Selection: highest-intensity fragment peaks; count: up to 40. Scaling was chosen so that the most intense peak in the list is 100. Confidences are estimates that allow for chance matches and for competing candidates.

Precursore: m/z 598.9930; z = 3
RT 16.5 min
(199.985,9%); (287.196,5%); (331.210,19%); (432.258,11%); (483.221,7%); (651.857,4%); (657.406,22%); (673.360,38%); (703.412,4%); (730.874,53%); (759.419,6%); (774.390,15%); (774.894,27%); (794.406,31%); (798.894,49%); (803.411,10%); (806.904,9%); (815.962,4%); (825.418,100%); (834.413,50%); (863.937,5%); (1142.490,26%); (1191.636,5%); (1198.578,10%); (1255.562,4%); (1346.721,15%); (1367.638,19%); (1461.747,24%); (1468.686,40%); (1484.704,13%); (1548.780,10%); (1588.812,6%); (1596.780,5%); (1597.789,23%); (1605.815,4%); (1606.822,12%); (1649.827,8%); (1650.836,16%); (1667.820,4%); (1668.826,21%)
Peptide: VTERTVDKSTGKPTLY - highly likely
Chemical formula: C78H131N21O27 | Theoretical neutral mass: 1793.9523 Da | Cleavages seen: 5 of 15 | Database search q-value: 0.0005 | Protein: Immunoglobulin mu heavy chain (P0DOX6) | Position in protein: 547-562 | Residues whose order the peaks leave open: V1-V6, D7-G11, P13-T14
Annotated peaks:
759.42 → c14²⁺
1191.64 → c11
815.96 → c15²⁺
651.86 → b12²⁺
703.41 → c6

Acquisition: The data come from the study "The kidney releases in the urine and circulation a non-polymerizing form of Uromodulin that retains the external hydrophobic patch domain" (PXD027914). Sampled organism(s): Homo sapiens. Conditions of this sample: method: Orbitrap Fusion Lumos, chymotrypsin digest, EThcD. The digest was prepared with chymotrypsin. Fragmentation method: EThcD.